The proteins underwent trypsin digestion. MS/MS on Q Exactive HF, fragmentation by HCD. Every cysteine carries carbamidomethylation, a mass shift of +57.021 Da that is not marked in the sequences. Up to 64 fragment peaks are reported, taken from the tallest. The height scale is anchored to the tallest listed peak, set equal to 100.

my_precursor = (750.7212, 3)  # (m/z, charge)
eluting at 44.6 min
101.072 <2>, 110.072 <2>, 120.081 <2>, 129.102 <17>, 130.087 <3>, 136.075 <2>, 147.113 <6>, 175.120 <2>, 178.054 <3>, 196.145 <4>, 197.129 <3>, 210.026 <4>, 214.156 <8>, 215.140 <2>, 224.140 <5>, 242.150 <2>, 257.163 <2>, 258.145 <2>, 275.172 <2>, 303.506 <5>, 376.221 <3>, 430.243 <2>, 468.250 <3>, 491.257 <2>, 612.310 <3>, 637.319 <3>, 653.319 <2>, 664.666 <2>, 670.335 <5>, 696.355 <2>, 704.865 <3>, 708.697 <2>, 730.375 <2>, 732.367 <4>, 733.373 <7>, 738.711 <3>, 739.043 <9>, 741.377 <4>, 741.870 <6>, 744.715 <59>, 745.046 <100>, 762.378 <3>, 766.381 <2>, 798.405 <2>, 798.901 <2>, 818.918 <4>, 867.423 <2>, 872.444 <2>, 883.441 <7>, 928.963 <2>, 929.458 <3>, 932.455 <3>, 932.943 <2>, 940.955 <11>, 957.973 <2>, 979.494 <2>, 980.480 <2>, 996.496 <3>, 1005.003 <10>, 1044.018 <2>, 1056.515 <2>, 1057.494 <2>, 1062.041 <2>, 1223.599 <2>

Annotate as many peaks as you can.
y1 +K = 147.113, y2 +Q = 275.172, y3 +T = 376.221, y6 +EFN = 766.381, y7 +T = 867.423, y12^2 = 704.865, y13^2 +D = 762.378, y14^2 +I = 818.918, y15^2 +E = 883.441, y16^2 +D = 940.955, y17^2 +K = 1005.003, y17^3 = 670.335, b2 +QL = 242.150, y1-18 = 129.102, y1-17 = 130.087, y2-18 = 257.163, y2-17 = 258.145, y12-17^2 = 696.355, y17-17^2 = 996.496, b2-18 = 224.140, b4-17 = 468.250, b8-17^2 = 491.257, b14-18^2 = 798.405, b14-17^2 = 798.901, b16-18^2 = 928.963, b16-17^2 = 929.458, b17-18^2 = 979.494, a1 = 101.072, a2 = 214.156, parent-18^3 = 744.715, parent-17^3 = 745.046, Imm-F = 120.081

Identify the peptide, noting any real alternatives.
QLKDEIDRIGNTTEFNTQK
Estimated confidence: very high